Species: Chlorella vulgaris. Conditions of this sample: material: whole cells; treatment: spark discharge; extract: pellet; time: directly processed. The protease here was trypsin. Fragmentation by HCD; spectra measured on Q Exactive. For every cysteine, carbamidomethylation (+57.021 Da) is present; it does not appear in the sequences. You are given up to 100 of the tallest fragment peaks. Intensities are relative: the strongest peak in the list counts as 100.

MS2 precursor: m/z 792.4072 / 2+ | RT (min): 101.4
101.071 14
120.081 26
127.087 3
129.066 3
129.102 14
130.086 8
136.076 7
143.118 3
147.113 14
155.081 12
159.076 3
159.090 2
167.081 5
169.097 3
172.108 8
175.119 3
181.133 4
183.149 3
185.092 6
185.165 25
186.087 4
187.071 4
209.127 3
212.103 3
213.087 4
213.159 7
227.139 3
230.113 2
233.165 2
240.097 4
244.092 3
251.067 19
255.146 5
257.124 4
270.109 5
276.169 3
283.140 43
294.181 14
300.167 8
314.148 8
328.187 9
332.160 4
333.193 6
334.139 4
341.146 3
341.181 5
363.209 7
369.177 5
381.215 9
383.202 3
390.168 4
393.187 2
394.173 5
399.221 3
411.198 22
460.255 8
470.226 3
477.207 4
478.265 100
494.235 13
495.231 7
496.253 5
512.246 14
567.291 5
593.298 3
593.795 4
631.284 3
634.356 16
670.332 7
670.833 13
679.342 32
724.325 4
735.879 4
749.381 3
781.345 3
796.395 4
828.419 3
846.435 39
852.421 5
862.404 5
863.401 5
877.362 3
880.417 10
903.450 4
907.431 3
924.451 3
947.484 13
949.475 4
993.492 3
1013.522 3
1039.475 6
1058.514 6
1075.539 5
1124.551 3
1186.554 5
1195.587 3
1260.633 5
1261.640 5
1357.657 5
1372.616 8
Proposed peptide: (ac)-ALPGQQTPDGVPSFK
Probability: 99%
PTMs: acetylation on the N-terminus | Calculated monoisotopic mass: 1582.7991 Da | Precursor mass error: +0.5 ppm | Explained intensity: 64% | From protein: GTP-binding nuclear protein (D9Q98_001743, A0A9D4TUW7) | Species: Chlorella vulgaris | Neutral mass: 1582.800 Da | Order not shown by the fragments: G10-V11, P12-S13
Assignments:
147.113: y1
294.181: y2
478.265: y4
634.356: y6
749.381: y7
846.435: y8
947.484: y9
1075.539: y10
1260.633: y12
679.342: y13²⁺
735.879: y14²⁺
227.139: b2
381.215: b4
129.102: y1-H2O
130.086: y1-NH3
276.169: y2-H2O
460.255: y4-H2O
828.419: y8-H2O
1058.514: y10-NH3
593.298: y11-H2O²⁺
593.795: y11-NH3²⁺
670.332: y13-H2O²⁺
670.833: y13-NH3²⁺
209.127: b2-H2O
127.087: PG-CO internal
155.081: PG internal
167.081: PS-H2O internal
185.092: PS internal
186.087: GQ internal
212.103: QT-H2O internal
213.087: PD internal
230.113: QT internal
257.124: QQ internal
270.109: PDG internal
283.140: PGQ internal
314.148: PSF-H2O internal
332.160: PSF internal
341.181: GVPS internal
369.177: PDGV internal
411.198: PGQQ internal
512.246: PGQQT internal
101.071: immonium Q
120.081: immonium F
1261.640: y12 M+1
Probable co-eluting peptide: LVDAFDQTQAYWK, charge 2, m/z 792.89; its peaks: b2 213.159, b3 328.187, y2 333.193, b4 399.221, y3 496.253, y4 567.291, y6 796.395, y7 924.451, y9 1186.554, y11 1372.616